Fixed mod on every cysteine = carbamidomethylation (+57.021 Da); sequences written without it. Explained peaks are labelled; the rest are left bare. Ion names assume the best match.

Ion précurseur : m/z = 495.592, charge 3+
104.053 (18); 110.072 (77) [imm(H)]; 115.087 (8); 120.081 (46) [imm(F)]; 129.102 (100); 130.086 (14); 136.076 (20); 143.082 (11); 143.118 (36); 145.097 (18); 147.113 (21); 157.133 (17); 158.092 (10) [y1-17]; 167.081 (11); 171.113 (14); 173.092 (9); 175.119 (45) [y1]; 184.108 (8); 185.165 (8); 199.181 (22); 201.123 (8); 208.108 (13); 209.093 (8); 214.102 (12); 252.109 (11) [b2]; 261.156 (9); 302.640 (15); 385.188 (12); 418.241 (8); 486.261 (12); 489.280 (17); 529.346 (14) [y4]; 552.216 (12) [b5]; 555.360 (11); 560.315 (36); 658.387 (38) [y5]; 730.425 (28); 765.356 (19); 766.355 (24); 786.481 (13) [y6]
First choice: HNDANFKEQLLR
Posterior probability: 99%
Formula: C64H101N21O20
Monoisotopic mass: 1483.7532 Da
Bond coverage: 6 of 11
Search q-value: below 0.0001
Species: Echinococcus multilocularis
Precursor neutral mass: 1483.754 Da

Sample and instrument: This one is from Echinococcus multilocularis. Recorded for this sample: material: metacestode vesicle tissue; method: nanoLC C18, Q Exactive, data-dependent label-free. Proteins were cut into peptides with trypsin. Ions fragmented via HCD.